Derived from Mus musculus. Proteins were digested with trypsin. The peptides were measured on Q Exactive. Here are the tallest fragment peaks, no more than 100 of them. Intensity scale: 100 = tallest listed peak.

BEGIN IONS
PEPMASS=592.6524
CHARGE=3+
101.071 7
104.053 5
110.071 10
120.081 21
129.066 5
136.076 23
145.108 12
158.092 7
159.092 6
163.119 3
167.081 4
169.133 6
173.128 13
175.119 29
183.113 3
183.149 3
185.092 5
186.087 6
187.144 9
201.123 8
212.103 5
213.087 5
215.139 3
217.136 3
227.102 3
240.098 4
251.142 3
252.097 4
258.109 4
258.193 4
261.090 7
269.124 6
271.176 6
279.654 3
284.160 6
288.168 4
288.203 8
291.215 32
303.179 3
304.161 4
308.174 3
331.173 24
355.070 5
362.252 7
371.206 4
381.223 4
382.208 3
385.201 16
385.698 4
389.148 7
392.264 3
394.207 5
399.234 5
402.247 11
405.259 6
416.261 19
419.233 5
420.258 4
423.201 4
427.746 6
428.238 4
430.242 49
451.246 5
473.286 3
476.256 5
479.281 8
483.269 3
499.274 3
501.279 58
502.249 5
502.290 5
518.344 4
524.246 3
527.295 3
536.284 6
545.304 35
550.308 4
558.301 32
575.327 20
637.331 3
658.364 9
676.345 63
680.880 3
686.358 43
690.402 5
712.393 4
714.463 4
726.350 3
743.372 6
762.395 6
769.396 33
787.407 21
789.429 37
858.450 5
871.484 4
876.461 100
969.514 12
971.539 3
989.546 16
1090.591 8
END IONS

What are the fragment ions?
175.119 = y1, 288.203 = y2, 416.261 = y3, 545.304 = y4, 676.345 = y5, 789.429 = y6, 876.461 = y7, 989.546 = y8, 1090.591 = y9, 331.173 = b2, 430.242 = b3, 501.279 = b4, 558.301 = b5, 686.358 = b6, 787.407 = b7, 158.092 = y1-NH3, 271.176 = y2-NH3, 399.234 = y3-NH3, 527.295 = y4-H2O, 858.450 = y7-H2O, 971.539 = y8-H2O, 483.269 = b4-H2O, 769.396 = b7-H2O, 969.514 = b9-H2O, 303.179 = a2, 402.247 = a3, 473.286 = a4, 658.364 = a6, 129.066 = internal AG, 173.128 = internal LS-CO, 183.113 = internal LS-H2O, 186.087 = internal GQ, 187.144 = internal TL-CO, 201.123 = internal LS, 215.139 = internal TL, 240.098 = internal EQ-H2O, 258.109 = internal EQ, 261.090 = internal ME, 389.148 = internal MEQ, 101.071 = Imm-Q, 104.053 = Imm-M, 145.108 = cleaved tag

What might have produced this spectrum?
(itraq4)-GEVAGQTLSLMEQLR (high, 99%)

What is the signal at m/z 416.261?
The signal at m/z 416.261 corresponds to y3, namely the last 3 residues (QLR), charge 1+.

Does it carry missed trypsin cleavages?
None present.